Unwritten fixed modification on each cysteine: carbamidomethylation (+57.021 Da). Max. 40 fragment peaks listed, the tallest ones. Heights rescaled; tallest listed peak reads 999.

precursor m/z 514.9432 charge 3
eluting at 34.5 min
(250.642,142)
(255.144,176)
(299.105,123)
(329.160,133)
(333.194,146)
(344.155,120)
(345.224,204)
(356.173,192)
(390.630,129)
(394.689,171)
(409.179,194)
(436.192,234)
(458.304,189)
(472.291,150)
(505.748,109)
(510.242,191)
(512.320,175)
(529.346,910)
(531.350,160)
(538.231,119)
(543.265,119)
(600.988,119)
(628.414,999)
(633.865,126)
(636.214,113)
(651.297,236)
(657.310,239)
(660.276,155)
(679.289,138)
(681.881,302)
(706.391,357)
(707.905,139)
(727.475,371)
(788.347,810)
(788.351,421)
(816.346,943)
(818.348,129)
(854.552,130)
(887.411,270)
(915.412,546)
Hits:
* MFDREHVVALIGR | secure
Modified residues: none | Calculated monoisotopic mass: 1541.8137 Da | Mass error: -3.8 ppm | Observed mass: 1541.808 Da | Order taken from the database: F2-E5, I11-R13
Matched peaks: y3 (345.224), y4 (458.304), y5-NH3 (512.320), y5 (529.346), b9^2+ (543.265), y6 (628.414), b5 (679.289), y12^2+ (706.391), y7 (727.475), a6 (788.351), b6 (816.346), b7 (915.412)

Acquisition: The sample was taken from Caulobacter vibrioides NA1000. Experimental condition: strain: NA1000; material: whole cells. Digestion protease: trypsin. The instrument was timsTOF Pro.